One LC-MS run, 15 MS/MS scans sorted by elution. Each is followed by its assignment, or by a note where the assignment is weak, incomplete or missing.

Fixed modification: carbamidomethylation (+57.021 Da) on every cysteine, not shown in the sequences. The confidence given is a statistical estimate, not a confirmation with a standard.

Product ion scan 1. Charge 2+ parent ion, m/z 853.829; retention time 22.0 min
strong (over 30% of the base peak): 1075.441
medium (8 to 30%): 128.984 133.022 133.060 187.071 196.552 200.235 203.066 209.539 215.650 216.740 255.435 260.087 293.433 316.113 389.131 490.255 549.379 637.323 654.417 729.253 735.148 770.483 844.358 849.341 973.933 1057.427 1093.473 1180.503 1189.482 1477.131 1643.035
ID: unknown

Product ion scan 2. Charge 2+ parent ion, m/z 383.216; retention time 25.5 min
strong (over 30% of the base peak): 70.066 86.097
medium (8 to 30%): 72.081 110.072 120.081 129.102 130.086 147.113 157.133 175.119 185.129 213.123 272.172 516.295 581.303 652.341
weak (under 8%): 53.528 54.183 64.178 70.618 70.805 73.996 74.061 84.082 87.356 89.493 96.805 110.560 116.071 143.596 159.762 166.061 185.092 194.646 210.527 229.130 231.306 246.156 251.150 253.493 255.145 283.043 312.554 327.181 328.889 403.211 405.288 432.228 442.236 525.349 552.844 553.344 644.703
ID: none found

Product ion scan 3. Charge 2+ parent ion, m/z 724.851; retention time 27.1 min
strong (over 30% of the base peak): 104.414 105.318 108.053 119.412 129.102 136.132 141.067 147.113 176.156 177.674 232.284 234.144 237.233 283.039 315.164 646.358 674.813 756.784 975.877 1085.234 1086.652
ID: not identified

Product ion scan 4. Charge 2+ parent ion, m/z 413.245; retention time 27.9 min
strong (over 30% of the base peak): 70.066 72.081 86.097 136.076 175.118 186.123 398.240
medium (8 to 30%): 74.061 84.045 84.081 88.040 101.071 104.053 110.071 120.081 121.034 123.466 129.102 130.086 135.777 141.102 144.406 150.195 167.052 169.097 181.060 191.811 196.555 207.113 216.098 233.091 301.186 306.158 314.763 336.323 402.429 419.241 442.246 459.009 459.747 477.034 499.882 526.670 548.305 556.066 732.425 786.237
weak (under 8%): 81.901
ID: none found

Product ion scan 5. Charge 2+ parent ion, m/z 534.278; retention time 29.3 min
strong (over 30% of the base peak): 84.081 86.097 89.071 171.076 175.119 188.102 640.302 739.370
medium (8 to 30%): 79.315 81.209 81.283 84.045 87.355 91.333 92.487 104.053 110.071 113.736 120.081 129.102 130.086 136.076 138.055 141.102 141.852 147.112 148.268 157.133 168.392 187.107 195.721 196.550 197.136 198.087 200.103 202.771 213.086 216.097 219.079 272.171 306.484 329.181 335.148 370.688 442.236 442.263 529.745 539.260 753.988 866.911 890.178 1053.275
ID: NTIVTSYNR (prob. 85%)
Backbone bonds with an ion: 5 of 8 | Protein's organism: Sparus aurata
Fragment ions: 86.097: imm. L/I; 136.076: imm. Y; 175.119: y1; 188.102: a2; 198.087: b2-H2O; 216.097: b2; 329.181: b3; 539.260: y4; 640.302: y5; 739.370: y6

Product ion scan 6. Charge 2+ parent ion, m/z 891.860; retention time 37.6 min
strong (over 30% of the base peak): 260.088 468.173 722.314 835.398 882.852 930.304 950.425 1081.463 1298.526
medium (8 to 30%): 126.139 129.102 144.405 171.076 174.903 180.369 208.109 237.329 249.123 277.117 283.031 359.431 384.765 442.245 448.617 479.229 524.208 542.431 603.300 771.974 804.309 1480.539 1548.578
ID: unidentified

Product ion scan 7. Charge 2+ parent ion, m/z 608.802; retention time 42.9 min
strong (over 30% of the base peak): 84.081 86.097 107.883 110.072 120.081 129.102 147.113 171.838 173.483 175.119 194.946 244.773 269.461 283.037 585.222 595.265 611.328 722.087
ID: unknown

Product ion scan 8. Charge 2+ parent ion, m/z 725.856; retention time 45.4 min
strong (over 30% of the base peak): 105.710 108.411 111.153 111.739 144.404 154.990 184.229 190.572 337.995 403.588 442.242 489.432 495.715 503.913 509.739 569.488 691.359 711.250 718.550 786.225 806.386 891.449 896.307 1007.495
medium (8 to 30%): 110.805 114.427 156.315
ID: no reliable match

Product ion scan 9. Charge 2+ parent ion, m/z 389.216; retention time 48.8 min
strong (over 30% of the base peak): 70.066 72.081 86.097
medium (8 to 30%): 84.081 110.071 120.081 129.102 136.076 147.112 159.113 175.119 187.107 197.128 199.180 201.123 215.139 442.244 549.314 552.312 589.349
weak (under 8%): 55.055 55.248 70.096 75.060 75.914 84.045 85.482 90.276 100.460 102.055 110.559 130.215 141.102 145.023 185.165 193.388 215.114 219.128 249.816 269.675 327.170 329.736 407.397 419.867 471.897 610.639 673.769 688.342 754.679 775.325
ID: no peptide assigned

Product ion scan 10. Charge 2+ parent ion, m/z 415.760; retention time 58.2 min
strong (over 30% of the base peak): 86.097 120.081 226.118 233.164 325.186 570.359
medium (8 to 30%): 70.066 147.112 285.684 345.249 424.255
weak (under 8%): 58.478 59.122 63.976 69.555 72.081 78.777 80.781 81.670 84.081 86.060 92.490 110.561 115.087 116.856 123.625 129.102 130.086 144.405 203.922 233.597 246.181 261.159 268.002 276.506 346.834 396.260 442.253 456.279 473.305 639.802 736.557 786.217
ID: LFPQVVK (prob. 85%)
Backbone bonds with an ion: 5 of 6 | Protein's organism: Sparus aurata
Fragment ions: 70.066: imm. P; 72.081: imm. V; 84.081: imm. K-NH3; 86.097: imm. L/I; 120.081: imm. F; 129.102: y1-H2O; 130.086: y1-NH3; 147.112: y1; 226.118: internal-PQ; 233.164: a2; 246.181: y2; 261.159: b2; 285.684: y5 2+; 325.186: internal-PQV; 345.249: y3; 424.255: internal-PQVV; 456.279: y4-NH3; 473.305: y4; 570.359: y5

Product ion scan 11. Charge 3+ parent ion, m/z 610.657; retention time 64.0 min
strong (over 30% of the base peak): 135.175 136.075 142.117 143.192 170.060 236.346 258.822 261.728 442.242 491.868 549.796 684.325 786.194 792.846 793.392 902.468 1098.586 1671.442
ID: SSLTTLEPVGDIQEGRK (prob. 60%)
Fragment ions: 549.796: y10 2+; 902.468: y8; 1098.586: y10

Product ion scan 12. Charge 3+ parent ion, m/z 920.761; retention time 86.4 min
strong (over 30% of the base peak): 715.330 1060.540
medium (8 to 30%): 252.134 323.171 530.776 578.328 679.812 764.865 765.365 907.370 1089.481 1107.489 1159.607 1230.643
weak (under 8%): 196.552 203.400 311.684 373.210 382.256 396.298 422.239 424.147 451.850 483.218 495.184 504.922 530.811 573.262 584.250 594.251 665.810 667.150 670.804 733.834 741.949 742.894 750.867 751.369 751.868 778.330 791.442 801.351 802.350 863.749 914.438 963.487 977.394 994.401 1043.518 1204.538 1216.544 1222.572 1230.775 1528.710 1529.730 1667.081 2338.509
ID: no reliable match

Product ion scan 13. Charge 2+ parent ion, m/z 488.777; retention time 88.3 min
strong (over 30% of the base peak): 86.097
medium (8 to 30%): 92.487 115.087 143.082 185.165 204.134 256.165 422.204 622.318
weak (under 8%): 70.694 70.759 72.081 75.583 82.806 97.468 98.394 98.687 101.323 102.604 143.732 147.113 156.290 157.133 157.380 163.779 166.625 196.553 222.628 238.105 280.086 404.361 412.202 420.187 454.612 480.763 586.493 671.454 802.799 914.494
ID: none found

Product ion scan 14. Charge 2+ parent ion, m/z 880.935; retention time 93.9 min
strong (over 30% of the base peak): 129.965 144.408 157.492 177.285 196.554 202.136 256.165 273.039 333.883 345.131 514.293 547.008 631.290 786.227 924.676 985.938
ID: AALADVYPDLTPEEEK (prob. 45%)
Fragment ions: 256.165: b3; 631.290: y5

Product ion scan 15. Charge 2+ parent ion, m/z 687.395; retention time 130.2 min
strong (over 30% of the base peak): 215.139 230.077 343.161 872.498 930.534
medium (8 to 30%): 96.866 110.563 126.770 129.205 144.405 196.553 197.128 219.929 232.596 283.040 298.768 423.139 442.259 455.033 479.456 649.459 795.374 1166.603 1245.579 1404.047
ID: none found

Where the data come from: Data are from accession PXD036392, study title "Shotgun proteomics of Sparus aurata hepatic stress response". Sampled organism(s): Sparus aurata. Sample conditions: material: liver; trial: net handling; time: 45 days. The digest was prepared with trypsin. Data were collected on Q Exactive.